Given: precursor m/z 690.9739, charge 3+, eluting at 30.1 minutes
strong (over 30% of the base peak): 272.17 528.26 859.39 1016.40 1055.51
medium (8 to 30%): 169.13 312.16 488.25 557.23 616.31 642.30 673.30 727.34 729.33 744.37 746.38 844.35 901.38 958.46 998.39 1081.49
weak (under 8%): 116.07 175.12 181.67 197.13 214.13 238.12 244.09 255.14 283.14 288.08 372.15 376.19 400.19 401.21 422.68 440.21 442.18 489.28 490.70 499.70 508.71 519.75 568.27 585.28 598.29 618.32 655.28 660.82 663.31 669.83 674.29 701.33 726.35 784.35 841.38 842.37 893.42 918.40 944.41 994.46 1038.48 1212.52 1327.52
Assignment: GRGEQGGSDGDPVDQQSEPR
How sure: very strong, 99%
Mods: none
Molecular formula: C80H127N29O36
Monoisotopic mass: 2069.8999 Da
Precursor error: +0.0 ppm
Intensity explained: 84%
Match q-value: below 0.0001
Measured neutral mass: 2069.900 Da
Annotated peaks:
169.13	int PV-CO
175.12	y1
197.13	int PV
214.13	b2
244.09	int DQ
255.14	y2-NH3
272.17	y2
288.08	int DGD
312.16	int DPV
372.15	int DQQ
400.19	b4
401.21	y3
422.68	b9++
440.21	int PVDQ
488.25	y4
499.70	b11-H2O++
508.71	b11++
519.75	y9-NH3++
528.26	b5
557.23	b12++
568.27	int PVDQQ
585.28	b6
616.31	y5
642.30	b7
701.33	a8
726.35	y6-H2O
727.34	y6-NH3
729.33	b8
744.37	y6
841.38	y7-H2O
842.37	y7-NH3
844.35	b9
859.39	y7
901.38	b10
958.46	y8
998.39	b11-H2O
1016.40	b11
1038.48	y9-NH3
1055.51	y9
1212.52	b13

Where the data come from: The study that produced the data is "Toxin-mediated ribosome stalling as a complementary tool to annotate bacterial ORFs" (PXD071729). The sample was sourced from Mycobacterium tuberculosis H37Rv. The protein sample was treated with trypsin for digestion. The experiment used Orbitrap Eclipse as its mass spectrometer.